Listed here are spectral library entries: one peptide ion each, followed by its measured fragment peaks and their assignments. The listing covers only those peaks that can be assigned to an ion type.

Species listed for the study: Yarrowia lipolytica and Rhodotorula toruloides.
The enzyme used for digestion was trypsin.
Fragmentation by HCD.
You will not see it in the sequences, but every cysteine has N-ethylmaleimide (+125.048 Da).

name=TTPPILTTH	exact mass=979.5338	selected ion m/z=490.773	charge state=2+
 mass/charge    Intensity          ion
      389.73          999         y7++
      778.44          239           y7
      681.39          147           y6
      341.20          145         y6++
      203.10           77           b2
      175.11           75           a2
      156.08           74           y1
      623.37           39           b6
      110.07           28   immonium H
      605.37           25       b6-H2O
//
ID confidence: 0.95

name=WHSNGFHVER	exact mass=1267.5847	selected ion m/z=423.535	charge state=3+
 mass/charge    Intensity          ion
      110.07          999   immonium H
      417.86          574  prec-NH3+++
      403.23          331           y3
      159.09          303   immonium W
      361.51          294        y9+++
      270.65          277         y4++
      120.08          275   immonium F
      540.29          246           y4
      175.12          219           y1
      541.76          185         y9++
      532.75          175     y9-H2O++
      945.46          129           y8
      473.23          122         y8++
      712.29          109       b6-NH3
//
ID confidence: 0.99